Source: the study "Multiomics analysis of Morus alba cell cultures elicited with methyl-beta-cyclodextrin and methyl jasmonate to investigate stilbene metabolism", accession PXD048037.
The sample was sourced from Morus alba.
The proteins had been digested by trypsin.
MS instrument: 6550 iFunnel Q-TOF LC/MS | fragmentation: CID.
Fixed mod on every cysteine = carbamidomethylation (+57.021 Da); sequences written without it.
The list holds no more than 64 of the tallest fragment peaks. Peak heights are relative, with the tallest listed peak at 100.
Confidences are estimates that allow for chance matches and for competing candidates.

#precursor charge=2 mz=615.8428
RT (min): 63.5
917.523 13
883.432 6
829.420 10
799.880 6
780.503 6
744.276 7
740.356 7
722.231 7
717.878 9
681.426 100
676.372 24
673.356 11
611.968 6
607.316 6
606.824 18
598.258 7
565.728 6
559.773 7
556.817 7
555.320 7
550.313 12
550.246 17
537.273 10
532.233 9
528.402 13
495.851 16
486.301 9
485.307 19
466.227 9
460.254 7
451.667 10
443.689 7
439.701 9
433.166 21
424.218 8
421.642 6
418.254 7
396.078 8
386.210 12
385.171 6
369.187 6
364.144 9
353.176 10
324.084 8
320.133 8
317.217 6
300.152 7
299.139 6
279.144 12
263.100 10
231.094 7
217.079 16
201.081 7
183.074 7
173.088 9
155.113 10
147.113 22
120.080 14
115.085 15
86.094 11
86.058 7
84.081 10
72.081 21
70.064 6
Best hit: FDTSVPVPQIK
Match confidence: high
Alternative assignments: none found
Formula: C57H91N13O17 | Calculated monoisotopic mass: 1229.6656 Da | Precursor error: +4.4 ppm | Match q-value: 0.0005 | Order not shown by the fragments: F1-D2, P6-V7, P8-I10
Marked peaks: 70.064 = immonium P; 72.081 = immonium V; 84.081 = immonium K-NH3; 86.094 = immonium L/I; 120.080 = immonium F; 147.113 = y1; 263.100 = b2; 364.144 = b3; 433.166 = b4-H2O; 485.307 = y4; 532.233 = b5-H2O; 550.246 = b5; 606.824 = parent-H2O^2+; 607.316 = parent-NH3^2+; 681.426 = y6; 780.503 = y7